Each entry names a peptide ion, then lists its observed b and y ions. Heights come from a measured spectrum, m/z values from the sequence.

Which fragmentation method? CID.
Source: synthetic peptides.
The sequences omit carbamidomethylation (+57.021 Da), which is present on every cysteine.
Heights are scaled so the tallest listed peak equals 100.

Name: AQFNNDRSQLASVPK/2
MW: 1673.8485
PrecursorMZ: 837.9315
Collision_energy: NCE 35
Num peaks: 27
244.166 9 y2
343.234 3 y3
430.266 4 y4
501.303 4 y5
531.242 2 b9 2+
575.257 1 b5
587.784 4 b10 2+
614.387 8 y6
623.302 4 b11 2+
664.849 1 y12 2+
666.818 5 b12 2+
690.284 6 b6
716.352 2 b13 2+
738.384 7 y13 2+
742.446 2 y7
764.879 1 b14 2+
802.413 1 y14 2+
829.478 22 y8
846.385 1 b7
933.417 2 b8
985.579 15 y9
1061.476 6 b9
1174.560 8 b10
1214.649 1 y11
1245.597 12 b11
1332.629 9 b12
1431.698 100 b13

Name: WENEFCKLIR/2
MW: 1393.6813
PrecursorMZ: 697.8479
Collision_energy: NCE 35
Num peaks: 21
288.203 12 y2
316.129 10 b2
401.287 17 y3
418.744 8 y6 2+
430.172 5 b3
483.266 6 y7 2+
497.708 2 b7 2+
529.382 11 y4
540.287 96 y8 2+
559.215 7 b4
604.808 24 y9 2+
610.792 3 b9 2+
689.413 100 y5
836.481 43 y6
866.314 2 b6
965.524 17 y7
994.409 3 b7
1079.567 39 y8
1107.493 6 b8
1208.609 3 y9
1220.577 16 b9

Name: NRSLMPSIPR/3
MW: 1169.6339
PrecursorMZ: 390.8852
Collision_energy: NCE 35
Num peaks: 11
272.172 4 y2
285.174 100 y5 2+
301.658 21 b5 2+
350.694 4 y6 2+
385.256 2 y3
450.242 4 b8 2+
471.267 31 b4
472.288 14 y4
528.803 2 y9 2+
569.341 28 y5
602.308 55 b5

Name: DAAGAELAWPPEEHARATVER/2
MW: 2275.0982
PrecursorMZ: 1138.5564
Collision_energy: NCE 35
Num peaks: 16
575.315 1 y5
628.294 2 b7
696.355 6 y12 2+
699.331 2 b8
789.395 3 y13 2+
824.913 1 y14 2+
881.455 16 y15 2+
885.410 2 b9
939.512 5 y8
981.495 2 y17 2+
982.463 1 b10
1010.006 3 y18 2+
1045.524 3 y19 2+
1051.500 4 b20 2+
1068.554 3 y9
1081.043 100 y20 2+

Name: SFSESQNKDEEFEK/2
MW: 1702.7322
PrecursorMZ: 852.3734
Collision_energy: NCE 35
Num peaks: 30
276.155 6 y2
322.140 3 b3
423.224 29 y3
451.182 3 b4
538.214 3 b5
552.266 20 y4
583.770 1 y9 2+
627.286 47 y10 2+
641.265 4 b11 2+
666.273 3 b6
681.309 52 y5
691.807 18 y11 2+
714.799 3 b12 2+
735.323 100 y12 2+
779.321 6 b13 2+
780.316 5 b7
796.336 42 y6
808.857 11 y13 2+
908.411 5 b8
924.431 24 y7
1023.438 50 b9
1038.474 42 y8
1152.480 26 b10
1166.532 11 y9
1253.564 43 y10
1281.523 35 b11
1382.607 7 y11
1428.591 15 b12
1469.639 13 y12
1557.634 23 b13

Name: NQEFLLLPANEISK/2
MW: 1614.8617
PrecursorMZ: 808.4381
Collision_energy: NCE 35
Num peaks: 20
243.109 1 b2
347.229 1 y3
372.151 4 b3
519.220 5 b4
590.314 2 y5
632.304 9 b5
661.352 3 y6
745.388 22 b6
751.417 2 y13 2+
758.404 100 y7
858.472 37 b7
871.488 39 y8
984.572 20 y9
1026.562 2 b9
1097.656 11 y10
1244.725 6 y11
1269.647 1 b11
1373.767 3 y12
1382.731 3 b12
1469.763 1 b13

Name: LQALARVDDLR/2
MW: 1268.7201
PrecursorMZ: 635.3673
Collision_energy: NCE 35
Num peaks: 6
288.203 68 y2
403.230 6 y3
617.325 1 y5
867.505 10 b8
982.532 100 b9
1095.616 2 b10

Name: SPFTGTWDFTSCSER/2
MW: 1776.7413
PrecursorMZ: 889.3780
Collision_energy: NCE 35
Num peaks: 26
304.162 2 y2
332.160 7 b3
391.194 6 y3
433.208 15 b4
490.230 5 b5
551.224 16 y4
591.277 13 b6
594.243 5 y9 2+
638.256 47 y5
723.801 11 y12 2+
739.304 54 y6
777.357 11 b7
797.336 27 y13 2+
845.862 27 y14 2+
1001.399 100 y8
1039.452 9 b9
1140.500 8 b10
1187.479 99 y9
1227.532 5 b11
1288.526 29 y10
1345.548 83 y11
1387.562 4 b12
1446.595 50 y12
1474.594 1 b13
1593.664 17 y13
1603.637 8 b14

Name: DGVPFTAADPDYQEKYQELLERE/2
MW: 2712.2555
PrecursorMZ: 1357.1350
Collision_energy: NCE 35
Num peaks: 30
546.288 3 y4
617.293 1 b6
659.372 6 y5
688.330 2 b7
759.367 5 b8
788.415 4 y6
814.402 4 y12 2+
874.394 11 b9
899.402 2 b16 2+
916.473 6 y7
920.442 15 y14 2+
977.955 3 y15 2+
1013.474 3 y16 2+
1048.992 2 y17 2+
1079.537 15 y8
1086.474 2 b11
1099.516 9 y18 2+
1207.632 12 y9
1221.577 79 y20 2+
1249.537 1 b12
1271.111 1 y21 2+
1283.608 5 b22 2+
1299.622 72 y22 2+
1336.674 4 y10
1464.733 5 y11
1506.638 1 b14
1627.796 26 y12
1742.823 2 y13
1839.876 100 y14
1954.903 9 y15

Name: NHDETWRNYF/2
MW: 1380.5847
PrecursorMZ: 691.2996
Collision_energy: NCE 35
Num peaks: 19
252.109 7 b2
329.150 6 y2
367.136 4 b3
470.207 4 b7 2+
496.179 5 b4
508.235 100 y7 2+
527.228 15 b8 2+
565.749 4 y8 2+
597.226 2 b5
599.294 26 y4
608.760 48 b9 2+
634.278 15 y9 2+
783.306 2 b6
785.373 7 y5
886.421 8 y6
939.407 2 b7
1015.463 10 y7
1053.450 2 b8
1130.490 19 y8

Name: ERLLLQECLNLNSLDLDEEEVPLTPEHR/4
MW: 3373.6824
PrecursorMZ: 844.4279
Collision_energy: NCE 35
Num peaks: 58
312.178 2 y2
377.235 2 b6 2+
425.233 10 y7 2+
441.220 2 y3
441.756 2 b7 2+
474.767 3 y8 2+
484.232 2 y12 3+
512.319 6 b4
521.771 3 b8 2+
538.273 10 y4
539.288 3 y9 2+
578.313 8 b9 2+
603.809 2 y10 2+
625.403 12 b5
626.974 8 y16 3+
635.335 19 b10 2+
639.321 4 y5
664.988 1 y17 3+
668.331 4 y11 2+
691.877 29 b11 2+
702.683 6 y18 3+
725.844 6 y12 2+
740.697 10 y19 3+
748.898 13 b12 2+
752.405 5 y6
753.462 10 b6
778.392 8 y20 3+
782.386 14 y13 2+
792.414 11 b13 2+
831.736 22 y21 3+
849.458 13 y7
882.504 6 b7
896.442 28 y15 2+
906.470 10 b15 2+
917.436 9 y23 3+
939.958 37 y16 2+
948.526 5 y8
955.131 9 y24 3+
963.012 2 b16 2+
992.826 3 y25 3+
996.979 100 y17 2+
1020.525 4 b17 2+
1030.520 7 y26 3+
1042.535 8 b8
1053.521 34 y18 2+
1067.531 3 b27 3+
1077.569 4 y9
1082.554 2 y27 3+
1085.046 2 b18 2+
1110.543 44 y19 2+
1149.568 4 b19 2+
1155.619 6 b9
1167.085 11 y20 2+
1214.089 11 b20 2+
1247.100 7 y21 2+
1263.623 5 b21 2+
1269.662 5 b10
1312.150 6 b22 2+

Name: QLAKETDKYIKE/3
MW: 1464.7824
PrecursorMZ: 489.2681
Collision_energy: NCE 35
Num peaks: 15
148.060 23 y1
242.150 9 b2
276.155 27 y2
340.703 50 y5 2+
389.239 14 y3
448.740 100 y7 2+
513.261 14 y8 2+
539.282 9 b9 2+
552.303 41 y4
577.309 14 y9 2+
595.824 9 b10 2+
612.827 86 y10 2+
659.872 23 b11 2+
669.369 9 y11 2+
680.398 14 y5

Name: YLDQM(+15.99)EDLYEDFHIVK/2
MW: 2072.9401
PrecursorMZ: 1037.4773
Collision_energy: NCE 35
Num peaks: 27
359.265 19 y3
392.182 15 b3
496.324 27 y4
520.240 15 b4
643.393 69 y5
667.276 15 b5
704.343 4 y11 2+
758.420 58 y6
796.318 12 b6
841.890 42 y13 2+
858.348 12 b13 2+
887.462 100 y7
911.345 27 b7
914.890 8 b14 2+
955.946 23 y15 2+
1024.429 19 b8
1050.526 85 y8
1163.609 50 y9
1187.493 23 b9
1278.636 50 y10
1316.535 8 b10
1407.679 27 y11
1431.562 12 b11
1554.714 12 y12
1715.689 4 b13
1797.800 8 y14
1828.773 8 b14

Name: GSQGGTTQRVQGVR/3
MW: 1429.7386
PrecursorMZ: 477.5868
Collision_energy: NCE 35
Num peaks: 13
273.119 2 b3
330.141 3 b4
331.209 2 y3
357.722 3 y6 2+
421.751 4 y7 2+
437.212 1 b9 2+
459.267 6 y4
472.275 29 y8 2+
522.799 3 y9 2+
551.310 13 y10 2+
558.336 1 y5
579.821 100 y11 2+
643.850 21 y12 2+